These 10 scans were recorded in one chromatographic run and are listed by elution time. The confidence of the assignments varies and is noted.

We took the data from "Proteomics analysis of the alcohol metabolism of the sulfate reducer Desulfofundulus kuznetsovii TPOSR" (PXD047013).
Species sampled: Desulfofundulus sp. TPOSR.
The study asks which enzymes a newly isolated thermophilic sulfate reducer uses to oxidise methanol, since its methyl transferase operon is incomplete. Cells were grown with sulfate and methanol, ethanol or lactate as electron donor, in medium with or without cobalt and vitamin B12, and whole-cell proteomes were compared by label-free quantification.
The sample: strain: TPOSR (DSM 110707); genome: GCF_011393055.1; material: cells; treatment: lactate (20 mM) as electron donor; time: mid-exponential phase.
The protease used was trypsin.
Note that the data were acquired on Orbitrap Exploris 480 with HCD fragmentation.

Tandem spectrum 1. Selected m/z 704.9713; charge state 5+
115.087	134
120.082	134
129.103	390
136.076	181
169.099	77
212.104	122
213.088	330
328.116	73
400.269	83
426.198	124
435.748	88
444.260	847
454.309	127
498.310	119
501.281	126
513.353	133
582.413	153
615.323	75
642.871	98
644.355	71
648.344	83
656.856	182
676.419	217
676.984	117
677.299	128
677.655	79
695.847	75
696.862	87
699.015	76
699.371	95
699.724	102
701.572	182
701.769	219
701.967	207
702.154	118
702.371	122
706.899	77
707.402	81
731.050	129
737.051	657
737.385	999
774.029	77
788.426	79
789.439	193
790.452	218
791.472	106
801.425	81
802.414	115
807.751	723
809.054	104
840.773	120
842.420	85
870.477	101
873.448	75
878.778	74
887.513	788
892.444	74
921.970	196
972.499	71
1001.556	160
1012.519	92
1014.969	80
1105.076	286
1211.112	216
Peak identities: [(400.269, "y3 +RPK"), (513.353, "y4 +I"), (676.419, "y5 +Y"), (790.452, "y6 +N"), (887.513, "y7 +P"), (444.260, "y7(2+)"), (1001.556, "y8 +N"), (501.281, "y8(2+)"), (656.856, "y11(2+) +PDV"), (454.309, "b4"), (582.413, "b5 +K"), (642.871, "b11(2+)"), (706.899, "b12(2+) +Q"), (788.426, "b13(2+) +Y"), (1105.076, "b19(2+)"), (737.051, "b19(3+)"), (1211.112, "b21(2+) +PD"), (807.751, "b21(3+)"), (840.773, "b22(3+) +V"), (878.778, "b23(3+) +N"), (129.103, "y1-H2O"), (870.477, "y7-NH3"), (435.748, "y7-NH3(2+)"), (648.344, "y11-NH3(2+)"), (701.572, "p-NH3(5+)"), (212.104, "int. NP"), (213.088, "int. DP"), (328.116, "int. DPD"), (426.198, "int. PDVN"), (644.355, "int. PNYIR"), (120.082, "imm F"), (136.076, "imm Y"), (701.769, "p-NH3(5+) M+1"), (701.967, "p-NH3(5+) M+2"), (707.402, "b12(2+) M+1"), (737.385, "b19(3+) M+1")]
Suggested sequence: AR(+14.02)VLKPLDTFEQYKGMTTDPDVNPNYIRPK
Match probability: 30%
Other contenders: ARVLK(+14.02)PLDTFEQYKGMTTDPDVNPNYIRPK [5%]
Positional isomers that this scan does not fully resolve.

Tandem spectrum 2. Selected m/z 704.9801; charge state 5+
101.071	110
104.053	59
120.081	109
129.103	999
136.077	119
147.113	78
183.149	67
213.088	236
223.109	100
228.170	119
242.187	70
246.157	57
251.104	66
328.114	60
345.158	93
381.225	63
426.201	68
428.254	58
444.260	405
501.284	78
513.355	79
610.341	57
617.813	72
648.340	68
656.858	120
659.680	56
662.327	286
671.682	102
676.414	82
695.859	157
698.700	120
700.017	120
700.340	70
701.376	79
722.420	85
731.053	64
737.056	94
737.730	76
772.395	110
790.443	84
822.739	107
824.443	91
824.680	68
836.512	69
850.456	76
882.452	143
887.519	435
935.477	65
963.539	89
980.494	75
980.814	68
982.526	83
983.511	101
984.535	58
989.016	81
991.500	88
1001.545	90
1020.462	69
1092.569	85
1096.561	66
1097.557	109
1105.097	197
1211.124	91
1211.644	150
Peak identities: [(147.113, "y1 +K"), (513.355, "y4 +IRP"), (676.414, "y5 +Y"), (790.443, "y6 +N"), (887.519, "y7 +P"), (444.260, "y7(2+)"), (1001.545, "y8 +N"), (501.284, "y8(2+)"), (656.858, "y11(2+) +PDV"), (980.494, "y17(2+)"), (381.225, "b10(3+)"), (737.056, "b19(3+)"), (1211.124, "b21(2+) +PD"), (129.103, "y1-H2O"), (984.535, "y8-NH3"), (648.340, "y11-NH3(2+)"), (1096.561, "b19-NH3(2+)"), (701.376, "p-H2O(5+)"), (426.201, "int. PDVN"), (101.071, "imm Q"), (104.053, "imm M"), (120.081, "imm F"), (136.077, "imm Y")]
Suggested sequence: ARVLKPLDTFEQYKGMTTD(+14.02)PDVNPNYIRPK
Match probability: 20%
Other contenders: ARVLKPLD(+14.02)TFEQYKGMTTDPDVNPNYIRPK [5%]; ARVLKPLDTFEQYK(+14.02)GMTTDPDVNPNYIRPK [5%]
Positional isomers that this scan does not fully resolve.

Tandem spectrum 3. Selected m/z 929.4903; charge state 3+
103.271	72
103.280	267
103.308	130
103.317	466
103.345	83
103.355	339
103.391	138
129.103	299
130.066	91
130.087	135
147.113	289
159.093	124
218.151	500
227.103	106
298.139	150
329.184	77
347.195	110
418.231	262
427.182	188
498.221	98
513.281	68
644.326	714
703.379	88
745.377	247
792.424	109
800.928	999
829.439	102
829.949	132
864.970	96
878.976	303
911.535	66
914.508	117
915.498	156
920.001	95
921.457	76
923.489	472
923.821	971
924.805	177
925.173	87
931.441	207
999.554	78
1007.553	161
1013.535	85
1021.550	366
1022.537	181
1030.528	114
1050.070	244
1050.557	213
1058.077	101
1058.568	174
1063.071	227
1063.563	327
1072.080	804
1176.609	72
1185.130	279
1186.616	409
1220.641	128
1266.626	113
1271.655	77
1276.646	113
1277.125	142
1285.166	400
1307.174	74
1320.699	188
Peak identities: none
Suggested sequence: unassigned

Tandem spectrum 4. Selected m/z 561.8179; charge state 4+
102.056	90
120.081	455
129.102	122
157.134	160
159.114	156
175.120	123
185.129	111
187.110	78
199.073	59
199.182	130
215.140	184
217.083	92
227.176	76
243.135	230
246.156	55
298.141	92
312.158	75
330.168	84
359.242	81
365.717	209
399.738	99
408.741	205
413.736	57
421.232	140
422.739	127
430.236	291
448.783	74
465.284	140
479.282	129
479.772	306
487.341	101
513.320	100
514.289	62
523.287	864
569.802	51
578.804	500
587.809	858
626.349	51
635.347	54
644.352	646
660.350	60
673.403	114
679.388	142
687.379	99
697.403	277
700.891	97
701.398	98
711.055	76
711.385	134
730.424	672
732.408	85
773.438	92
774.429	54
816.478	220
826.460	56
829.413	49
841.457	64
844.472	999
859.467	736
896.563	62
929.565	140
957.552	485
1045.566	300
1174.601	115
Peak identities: [(175.120, "y1 +R"), (246.156, "y2 +A"), (359.242, "y3 +L"), (487.341, "y4 +K"), (673.403, "y6 +GE"), (730.424, "y7 +G"), (365.717, "y7(2+)"), (859.467, "y8 +E"), (430.236, "y8(2+)"), (479.772, "y9(2+) +V"), (1045.566, "y10 +S"), (523.287, "y10(2+)"), (1174.601, "y11 +E"), (587.809, "y11(2+)"), (644.352, "y12(2+) +L"), (700.891, "y13(2+) +L"), (774.429, "y14(2+) +F"), (687.379, "y19(3+)"), (711.055, "y20(3+) +A"), (185.129, "b2 +LA"), (513.320, "b5 +TR(+14.02)G"), (697.403, "b7 +PS"), (844.472, "b8 +F"), (422.739, "b8(2+)"), (957.552, "b9 +L"), (479.282, "b9(2+)"), (841.457, "y8-H2O"), (421.232, "y8-H2O(2+)"), (578.804, "y11-H2O(2+)"), (679.388, "b7-H2O"), (826.460, "b8-H2O"), (413.736, "b8-H2O(2+)"), (635.347, "b12-NH3(2+)"), (157.134, "a2"), (816.478, "a8"), (929.565, "a9"), (159.114, "int. SV-CO"), (187.110, "int. SV"), (199.073, "int. ES-H2O"), (199.182, "int. LL-CO"), (215.140, "int. LE-CO"), (217.083, "int. ES"), (227.176, "int. LL"), (243.135, "int. LE"), (312.158, "int. LES-H2O"), (330.168, "int. LES"), (102.056, "imm E"), (120.081, "imm F"), (701.398, "y13(2+) M+1"), (711.385, "y20(3+) M+1")]
Suggested sequence: LATR(+14.02)GPSFLLESVEGGEKLAR
Match probability: 85%

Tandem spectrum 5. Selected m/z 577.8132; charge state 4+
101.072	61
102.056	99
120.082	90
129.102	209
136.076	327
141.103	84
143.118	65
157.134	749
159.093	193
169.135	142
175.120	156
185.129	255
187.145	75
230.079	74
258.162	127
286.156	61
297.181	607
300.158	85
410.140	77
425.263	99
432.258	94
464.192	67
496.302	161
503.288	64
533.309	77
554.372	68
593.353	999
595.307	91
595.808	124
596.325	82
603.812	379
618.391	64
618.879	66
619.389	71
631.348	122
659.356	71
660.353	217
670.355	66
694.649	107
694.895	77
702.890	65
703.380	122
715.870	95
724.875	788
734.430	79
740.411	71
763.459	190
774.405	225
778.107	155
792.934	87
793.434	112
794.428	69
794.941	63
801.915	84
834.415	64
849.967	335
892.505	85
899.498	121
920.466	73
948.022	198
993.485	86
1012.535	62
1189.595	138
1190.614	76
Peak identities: none
Suggested sequence: no peptide assigned

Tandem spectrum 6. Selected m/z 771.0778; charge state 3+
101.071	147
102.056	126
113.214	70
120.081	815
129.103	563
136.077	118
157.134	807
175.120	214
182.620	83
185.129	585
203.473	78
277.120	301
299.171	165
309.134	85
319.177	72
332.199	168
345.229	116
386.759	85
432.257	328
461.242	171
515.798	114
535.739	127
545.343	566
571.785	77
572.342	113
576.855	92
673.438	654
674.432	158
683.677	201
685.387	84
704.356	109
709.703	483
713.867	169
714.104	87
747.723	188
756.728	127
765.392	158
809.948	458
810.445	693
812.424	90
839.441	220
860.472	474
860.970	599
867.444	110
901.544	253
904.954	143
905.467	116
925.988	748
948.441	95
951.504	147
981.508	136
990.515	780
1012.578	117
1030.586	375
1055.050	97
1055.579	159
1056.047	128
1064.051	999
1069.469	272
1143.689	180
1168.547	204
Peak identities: [(175.120, "y1 +R"), (345.229, "y3 +GL"), (432.257, "y4 +S"), (545.343, "y5 +I"), (673.438, "y6 +K"), (386.759, "y7(2+) +V"), (901.544, "y8 +E"), (1030.586, "y9 +E"), (515.798, "y9(2+)"), (1143.689, "y10 +I"), (572.342, "y10(2+)"), (809.948, "y14(2+)"), (860.472, "y15(2+) +T"), (925.988, "y16(2+) +M"), (990.515, "y17(2+) +E"), (1064.051, "y18(2+) +F"), (709.703, "y18(3+)"), (185.129, "b2 +AL"), (332.199, "b3 +F"), (461.242, "b4 +E"), (1069.469, "b9"), (1168.547, "b10 +V"), (1012.578, "y9-H2O"), (981.508, "y17-H2O(2+)"), (1055.050, "y18-H2O(2+)"), (157.134, "a2"), (765.392, "p-NH3(3+)"), (277.120, "int. FE"), (101.071, "imm Q"), (102.056, "imm E"), (120.081, "imm F"), (810.445, "y14(2+) M+1"), (860.970, "y15(2+) M+1")]
Suggested sequence: ALFEMTPEQVIEEVKISGLR with a sodium ion in place of a proton (+21.982 Da) (unlocalised)
Match probability: 90%

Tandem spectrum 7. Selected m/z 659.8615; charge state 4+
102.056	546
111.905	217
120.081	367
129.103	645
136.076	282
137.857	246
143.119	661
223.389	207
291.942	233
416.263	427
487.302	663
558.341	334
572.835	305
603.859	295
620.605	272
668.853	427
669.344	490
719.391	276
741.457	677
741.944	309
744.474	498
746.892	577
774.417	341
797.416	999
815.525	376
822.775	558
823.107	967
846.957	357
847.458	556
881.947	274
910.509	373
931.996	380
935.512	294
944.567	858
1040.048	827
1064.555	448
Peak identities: none
Suggested sequence: unidentified

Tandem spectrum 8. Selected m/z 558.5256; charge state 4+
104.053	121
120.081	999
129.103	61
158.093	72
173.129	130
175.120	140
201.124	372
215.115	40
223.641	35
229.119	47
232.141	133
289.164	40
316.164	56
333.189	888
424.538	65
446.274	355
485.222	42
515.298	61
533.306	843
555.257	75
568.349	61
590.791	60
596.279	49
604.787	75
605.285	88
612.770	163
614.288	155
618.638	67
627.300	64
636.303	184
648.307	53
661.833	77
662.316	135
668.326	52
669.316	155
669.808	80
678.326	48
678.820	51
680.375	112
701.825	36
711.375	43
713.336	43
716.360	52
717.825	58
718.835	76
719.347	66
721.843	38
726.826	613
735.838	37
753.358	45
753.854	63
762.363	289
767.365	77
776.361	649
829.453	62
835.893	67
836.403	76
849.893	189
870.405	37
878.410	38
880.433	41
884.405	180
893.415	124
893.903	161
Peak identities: [(175.120, "y1 +R"), (232.141, "y2 +G"), (333.189, "y3 +T"), (446.274, "y4 +I"), (223.641, "y4(2+)"), (533.306, "y5 +S"), (680.375, "y6 +F"), (636.303, "y11(2+)"), (701.825, "y12(2+) +M"), (880.433, "y15(2+) +PFL"), (668.326, "y17(3+) +DK"), (229.119, "b2 +DI"), (716.360, "b6"), (829.453, "b7 +L"), (669.316, "b11(2+)"), (726.826, "b12(2+) +D"), (776.361, "b13(2+) +V"), (849.893, "b14(2+) +F"), (893.415, "b15(2+) +S"), (158.093, "y1-NH3"), (215.115, "y2-NH3"), (316.164, "y3-NH3"), (515.298, "y5-H2O"), (627.300, "y11-H2O(2+)"), (717.825, "b12-H2O(2+)"), (884.405, "b15-H2O(2+)"), (201.124, "a2"), (104.053, "imm M"), (120.081, "imm F")]
Suggested sequence: DIDKPFLMPIEDVFSITGR and a calcium ion in place of two protons (+37.947 Da), position not fixed by the fragments
Match probability: 90%

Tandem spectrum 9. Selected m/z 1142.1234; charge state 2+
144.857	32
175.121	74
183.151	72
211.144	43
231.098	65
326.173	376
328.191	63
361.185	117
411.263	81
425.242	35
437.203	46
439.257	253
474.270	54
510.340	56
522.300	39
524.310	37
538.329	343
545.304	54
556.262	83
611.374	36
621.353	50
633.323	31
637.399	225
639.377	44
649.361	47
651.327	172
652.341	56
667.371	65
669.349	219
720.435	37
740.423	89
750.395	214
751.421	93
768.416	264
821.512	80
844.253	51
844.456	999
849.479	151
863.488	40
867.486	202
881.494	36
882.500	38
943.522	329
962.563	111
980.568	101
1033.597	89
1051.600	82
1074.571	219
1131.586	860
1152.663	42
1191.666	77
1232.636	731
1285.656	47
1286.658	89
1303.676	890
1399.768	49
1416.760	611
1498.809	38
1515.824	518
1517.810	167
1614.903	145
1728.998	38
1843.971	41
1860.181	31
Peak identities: none
Suggested sequence: unknown

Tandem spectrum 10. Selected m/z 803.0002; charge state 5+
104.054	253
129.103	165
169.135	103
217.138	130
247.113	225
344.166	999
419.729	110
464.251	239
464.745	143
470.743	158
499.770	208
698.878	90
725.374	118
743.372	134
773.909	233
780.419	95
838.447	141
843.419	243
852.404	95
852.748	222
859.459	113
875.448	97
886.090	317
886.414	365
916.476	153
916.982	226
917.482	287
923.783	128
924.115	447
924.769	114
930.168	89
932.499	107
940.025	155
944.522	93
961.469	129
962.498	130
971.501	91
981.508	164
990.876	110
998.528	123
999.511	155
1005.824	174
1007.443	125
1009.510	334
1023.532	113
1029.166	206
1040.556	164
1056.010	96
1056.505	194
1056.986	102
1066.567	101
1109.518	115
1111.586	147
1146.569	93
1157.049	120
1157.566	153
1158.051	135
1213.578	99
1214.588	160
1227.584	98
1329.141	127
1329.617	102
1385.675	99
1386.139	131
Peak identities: [(247.113, "y2 +PM"), (344.166, "y3 +P"), (1227.584, "y23(2+)"), (852.404, "y24(3+) +T"), (886.090, "y25(3+) +T"), (923.783, "y26(3+) +L"), (961.469, "y27(3+) +I"), (743.372, "b8"), (998.528, "b11 +IAA"), (886.414, "y17-H2O(2+)"), (838.447, "b9-H2O"), (981.508, "b11-NH3"), (104.054, "imm M")]
Suggested sequence: SALQNAASIAAMILTTETLVAEKPEKEKDTGMGGGMPPM with a sodium ion in place of a proton (+21.982 Da) (unlocalised)
Match probability: 40%